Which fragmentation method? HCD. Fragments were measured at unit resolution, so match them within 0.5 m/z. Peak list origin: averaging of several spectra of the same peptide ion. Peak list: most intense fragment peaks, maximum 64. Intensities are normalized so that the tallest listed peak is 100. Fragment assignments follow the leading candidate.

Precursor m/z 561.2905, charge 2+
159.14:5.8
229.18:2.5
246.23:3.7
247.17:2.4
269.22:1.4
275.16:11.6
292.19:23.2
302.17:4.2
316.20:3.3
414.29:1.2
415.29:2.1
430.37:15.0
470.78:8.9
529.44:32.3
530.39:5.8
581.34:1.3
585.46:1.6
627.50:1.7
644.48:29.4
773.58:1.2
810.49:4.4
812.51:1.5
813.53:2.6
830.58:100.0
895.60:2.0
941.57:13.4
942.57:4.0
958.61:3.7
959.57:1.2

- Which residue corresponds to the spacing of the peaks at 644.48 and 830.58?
  The match is tryptophan (W): gap 186.10, residue mass 186.08.

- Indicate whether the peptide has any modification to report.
  Nope.

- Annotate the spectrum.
  - y2 +AR, 246.23
- y4 +LA, 430.37
- y5 +V, 529.44
- y6 +D, 644.48
- y7 +W, 830.58
- y8 +Q, 958.61
- b2 +YQ, 292.19
- y2-NH3, 229.18
- y7-H2O, 812.51
- y7-NH3, 813.53
- y8-NH3, 941.57
- y8-H2O++, 470.78
- b2-NH3, 275.16
- immonium W, 159.14
- y5 M+1, 530.39
- y8-NH3 M+1, 942.57
- y8 M+1, 959.57

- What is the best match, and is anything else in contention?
  YQWDVLAAR
How sure: 99%

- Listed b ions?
  b2.

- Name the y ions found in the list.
  y2, y4, y5, y6, y7 and y8.

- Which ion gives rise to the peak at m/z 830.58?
  The m/z 830.58 peak is y7, meaning the last 7 residues (WDVLAAR), charge 1+.